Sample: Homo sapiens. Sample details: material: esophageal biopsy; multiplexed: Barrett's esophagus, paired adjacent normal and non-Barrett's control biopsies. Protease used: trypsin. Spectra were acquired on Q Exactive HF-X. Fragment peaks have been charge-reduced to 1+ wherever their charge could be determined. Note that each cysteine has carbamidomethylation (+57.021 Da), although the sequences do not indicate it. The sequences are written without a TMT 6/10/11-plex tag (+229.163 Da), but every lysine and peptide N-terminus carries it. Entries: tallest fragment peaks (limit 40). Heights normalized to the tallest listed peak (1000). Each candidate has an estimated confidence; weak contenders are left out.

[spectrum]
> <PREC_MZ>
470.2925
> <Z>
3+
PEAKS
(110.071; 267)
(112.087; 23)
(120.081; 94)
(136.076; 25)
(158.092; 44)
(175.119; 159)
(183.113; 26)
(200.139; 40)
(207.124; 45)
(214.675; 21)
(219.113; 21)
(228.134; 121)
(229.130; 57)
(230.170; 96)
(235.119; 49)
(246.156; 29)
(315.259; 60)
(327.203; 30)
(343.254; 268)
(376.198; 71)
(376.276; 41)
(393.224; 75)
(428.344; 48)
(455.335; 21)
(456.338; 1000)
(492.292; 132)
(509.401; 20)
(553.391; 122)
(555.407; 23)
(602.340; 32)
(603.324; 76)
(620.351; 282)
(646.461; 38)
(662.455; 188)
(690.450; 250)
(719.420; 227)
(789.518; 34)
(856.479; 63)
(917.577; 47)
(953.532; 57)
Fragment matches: 110.071 is imm(H); 112.087 is imm(R-NH3); 120.081 is imm(F); 158.092 is y1-NH3; 175.119 is y1; 200.139 is internal-VQ-CO; 207.124 is internal-PH-CO; 219.113 is internal-FA; 228.134 is internal-VQ; 229.130 is y2-NH3; 230.170 is intact tag; 235.119 is internal-PH; 246.156 is y2; 315.259 is a1; 327.203 is internal-VQV; 343.254 is b1; 376.198 is y3-NH3; 393.224 is y3; 428.344 is a2; 456.338 is b2; 492.292 is y4; 553.391 is b3; 603.324 is y5-NH3; 620.351 is y5; 662.455 is a4; 690.450 is b4; 719.420 is y6; 789.518 is b5; 856.479 is y7; 917.577 is b6; 953.532 is y8
Peptide matches:
1. LIPHVQVFAR [firm, 99%]
Calculated monoisotopic mass: 1407.8553 Da
Matched intensity: 94%
Cleavages seen: 9 of 9
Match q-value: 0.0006
From protein: Endoplasmic reticulum transmembrane helix translocase (ATP13A1, Q9HD20)
Organism: Homo sapiens
Observed mass: 1407.856 Da
Stretches of unproven order: none